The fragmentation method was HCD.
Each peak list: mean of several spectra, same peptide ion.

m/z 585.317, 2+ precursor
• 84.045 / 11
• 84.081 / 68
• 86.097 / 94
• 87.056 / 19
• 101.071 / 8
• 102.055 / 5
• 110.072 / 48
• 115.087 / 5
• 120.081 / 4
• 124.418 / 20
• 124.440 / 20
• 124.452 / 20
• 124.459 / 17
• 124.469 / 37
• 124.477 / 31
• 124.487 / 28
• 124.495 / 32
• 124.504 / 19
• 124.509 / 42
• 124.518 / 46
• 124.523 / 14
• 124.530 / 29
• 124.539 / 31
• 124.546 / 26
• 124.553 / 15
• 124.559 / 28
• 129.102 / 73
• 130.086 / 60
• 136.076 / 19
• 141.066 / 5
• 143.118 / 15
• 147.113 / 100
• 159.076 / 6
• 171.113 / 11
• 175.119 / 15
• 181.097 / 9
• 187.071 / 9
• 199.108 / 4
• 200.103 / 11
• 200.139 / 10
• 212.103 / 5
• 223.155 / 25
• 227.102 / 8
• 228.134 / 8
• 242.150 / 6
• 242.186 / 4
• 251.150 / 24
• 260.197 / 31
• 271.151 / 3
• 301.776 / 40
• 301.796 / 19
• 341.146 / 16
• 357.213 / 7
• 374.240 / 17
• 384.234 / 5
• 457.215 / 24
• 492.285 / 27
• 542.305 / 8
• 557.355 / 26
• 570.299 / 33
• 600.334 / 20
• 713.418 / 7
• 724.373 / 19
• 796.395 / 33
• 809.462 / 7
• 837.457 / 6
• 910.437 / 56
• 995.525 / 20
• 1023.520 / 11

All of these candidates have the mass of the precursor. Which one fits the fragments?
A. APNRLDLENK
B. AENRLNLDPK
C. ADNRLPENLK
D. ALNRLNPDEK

Best fit: C
Matched b and y ion counts: 2 for A, 2 for B, 13 for C and 2 for D.

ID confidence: 0.99
Annotation: y1 at 147.113; y2 at 260.197; y3 at 374.240; y5 at 600.334; y6 at 713.418; y6(2+) at 357.213; y8(2+) at 492.285; b2 at 187.071; b4 at 457.215; b5 at 570.299; b7 at 796.395; b8 at 910.437; b9 at 1023.520; y1-H2O at 129.102; y1-NH3 at 130.086; y2-H2O at 242.186; a2 at 159.076; a5 at 542.305; a9 at 995.525; int PEN at 341.146; int NRL at 384.234; E-H2O immonium at 84.045; K-NH3 immonium at 84.081; L/I immonium at 86.097; N immonium at 87.056; E immonium at 102.055